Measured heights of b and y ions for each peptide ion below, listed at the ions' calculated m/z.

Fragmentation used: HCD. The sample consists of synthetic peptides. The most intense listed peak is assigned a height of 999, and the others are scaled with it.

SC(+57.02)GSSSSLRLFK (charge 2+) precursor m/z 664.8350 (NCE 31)
147.113 290 y1
248.070 460 b2
294.181 130 y2
305.091 160 b3
392.123 50 b4
407.265 50 y3
461.706 60 b9^2+
469.277 40 y8^2+
512.793 30 y9^2+
518.248 80 b10^2+
541.304 170 y10^2+
563.366 70 y4
591.782 20 b11^2+
621.319 280 y11^2+
676.450 60 y5
763.482 200 y6
850.515 280 y7
922.405 90 b9
937.547 390 y8
1024.579 260 y9
1035.489 130 b10
1081.600 999 y10
1182.557 180 b11

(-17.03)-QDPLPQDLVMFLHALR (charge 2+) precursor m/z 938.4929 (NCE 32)
175.119 150 y1
227.066 10 b2
288.203 80 y2
324.119 999 b3
359.240 200 y3
437.203 130 b4
496.299 330 y4
534.256 10 b5
607.839 10 y10^2+
609.383 200 y5
662.314 20 b6
671.869 30 y11^2+
720.395 450 y12^2+
756.452 290 y6
777.341 60 b7
825.463 20 y14^2+
887.492 599 y7
890.425 30 b8
986.560 370 y8
989.494 20 b9
1099.645 230 y9
1214.671 340 y10
1342.730 100 y11
1439.783 440 y12

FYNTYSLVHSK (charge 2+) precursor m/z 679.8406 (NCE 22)
147.113 30 y1
234.145 190 y2
311.139 460 b2
371.204 330 y3
425.182 230 b3
470.272 140 y4
524.775 569 y9^2+
526.230 200 b4
583.356 120 y5
606.306 310 y10^2+
670.388 589 y6
689.293 80 b5
833.452 539 y7
889.409 20 b7
934.499 460 y8
988.477 50 b8
1048.542 999 y9
1125.536 150 b9
1211.605 70 y10
1212.568 50 b10

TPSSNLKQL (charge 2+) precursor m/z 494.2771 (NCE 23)
132.102 80 y1
199.108 300 b2
260.160 240 y2
286.140 50 b3
364.701 10 b7^2+
373.172 30 b4
388.255 130 y3
395.227 90 y7^2+
428.730 370 b8^2+
443.753 999 y8^2+
487.215 60 b5
501.340 60 y4
600.299 210 b6
615.382 70 y5
702.414 110 y6
728.394 500 b7
789.446 400 y7
856.452 90 b8
886.499 50 y8

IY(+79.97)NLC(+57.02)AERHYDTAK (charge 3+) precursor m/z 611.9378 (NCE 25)
147.113 120 y1
218.150 50 y2
319.198 230 y3
357.121 240 b2
445.728 50 y7^2+
471.164 130 b3
510.249 50 y8^2+
545.767 80 y9^2+
550.733 20 b8^2+
584.248 50 b4
597.288 70 y5
619.263 40 b9^2+
625.783 300 y10^2+
682.325 190 y11^2+
700.794 30 b10^2+
734.347 50 y6
739.346 829 y12^2+
758.308 420 b11^2+
808.832 80 b12^2+
844.350 150 b13^2+
860.861 999 y13^2+

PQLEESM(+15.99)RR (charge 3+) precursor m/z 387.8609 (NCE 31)
175.119 526 y1
226.119 710 b2
283.147 210 y4^2+
331.220 26 y2
339.203 105 b3
347.669 184 y5^2+
412.190 158 y6^2+
468.245 131 b4
468.732 999 y7^2+
532.761 946 y8^2+

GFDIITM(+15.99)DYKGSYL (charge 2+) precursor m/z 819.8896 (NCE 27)
132.102 50 y1
205.097 150 b2
295.165 300 y2
320.124 999 b3
433.208 789 b4
439.219 30 y4
546.292 220 b5
547.247 60 y9^2+
567.314 160 y5
603.789 60 y10^2+
647.340 70 b6
660.331 50 y11^2+
672.811 70 b12^2+
845.404 180 y7
909.402 20 b8
992.439 250 y8
1072.466 60 b9
1093.487 969 y9
1206.571 539 y10
1319.655 50 y11
1344.614 200 b12
1434.682 40 y12
1507.677 30 b13

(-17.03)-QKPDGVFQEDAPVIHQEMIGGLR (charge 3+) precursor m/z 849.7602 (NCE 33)
169.097 80 b3^2+
175.119 290 y1
240.134 500 b2
288.203 40 y2
337.187 90 b3
345.224 50 y3
388.210 30 y7^2+
402.246 370 y4
452.214 260 b4
509.235 120 b5
515.330 200 y5
520.769 669 y9^2+
564.254 30 b10^2+
577.311 180 y10^2+
599.772 30 b11^2+
608.304 360 b6
626.845 20 y11^2+
646.370 410 y6
675.372 380 y12^2+
710.890 290 y13^2+
754.375 20 b14^2+
755.372 140 b7
768.404 80 y14^2+
775.413 649 y7
822.904 30 b15^2+
832.925 110 y15^2+
883.431 100 b8
896.954 70 y16^2+
903.472 999 y8
951.455 40 b17^2+
970.488 150 y17^2+
1012.473 50 b9
1040.531 969 y9
1048.533 20 y19^2+
1106.047 40 y20^2+
1127.500 170 b10
1153.615 310 y10
1198.537 180 b11
1252.683 90 y11
1349.736 300 y12
1394.659 70 b13
1420.773 70 y13
1507.743 40 b14
1535.800 40 y14
1664.842 30 y15